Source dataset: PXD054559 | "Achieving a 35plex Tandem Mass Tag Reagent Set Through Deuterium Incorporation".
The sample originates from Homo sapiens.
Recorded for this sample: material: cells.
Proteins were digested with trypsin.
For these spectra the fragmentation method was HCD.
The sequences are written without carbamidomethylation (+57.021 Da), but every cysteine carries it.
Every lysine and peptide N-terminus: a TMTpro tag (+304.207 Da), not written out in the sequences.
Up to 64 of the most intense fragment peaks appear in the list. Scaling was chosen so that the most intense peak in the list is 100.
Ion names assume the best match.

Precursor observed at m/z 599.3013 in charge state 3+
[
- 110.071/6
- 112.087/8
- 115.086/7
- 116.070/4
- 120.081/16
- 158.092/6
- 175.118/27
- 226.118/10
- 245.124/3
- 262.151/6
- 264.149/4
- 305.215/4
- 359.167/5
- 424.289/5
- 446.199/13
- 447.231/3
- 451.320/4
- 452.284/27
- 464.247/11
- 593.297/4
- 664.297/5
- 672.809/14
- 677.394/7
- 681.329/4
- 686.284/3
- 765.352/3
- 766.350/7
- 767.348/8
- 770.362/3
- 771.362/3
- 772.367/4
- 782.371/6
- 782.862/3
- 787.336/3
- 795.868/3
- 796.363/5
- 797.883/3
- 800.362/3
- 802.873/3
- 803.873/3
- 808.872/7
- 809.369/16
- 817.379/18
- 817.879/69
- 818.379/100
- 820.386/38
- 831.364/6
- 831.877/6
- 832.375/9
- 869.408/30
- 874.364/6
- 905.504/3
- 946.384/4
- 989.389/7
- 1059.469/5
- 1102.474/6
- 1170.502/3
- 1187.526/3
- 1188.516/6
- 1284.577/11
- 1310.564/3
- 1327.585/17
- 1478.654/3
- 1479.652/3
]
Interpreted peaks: 175.118 is y1 +R; 262.151 is y2 +S; 447.231 is y4 +AN; 681.329 is y6 +SF; 782.371 is y7 +T; 869.408 is y8 +S; 672.809 is y12++; 452.284 is b1 +F; 677.394 is b3 +PQ; 158.092 is y1-NH3; 245.124 is y2-NH3; 359.167 is y3-NH3; 664.297 is y6-NH3; 765.352 is y7-NH3; 989.389 is y9-NH3; 1102.474 is y10-NH3; 1327.585 is y12-NH3; 424.289 is a1; 593.297 is prec-H2O+++; 112.087 is imm. R-NH3; 120.081 is imm. F; 305.215 is cleaved tag
Peptide matches:
#1 FPQLDSTSFANSR with a sodium ion in place of a proton (+21.982 Da); the site is not settled (90%)
Protein: Fatty acid synthase (FASN, P49327) | Residues: 1712-1724 | Neutral mass: 1794.882 Da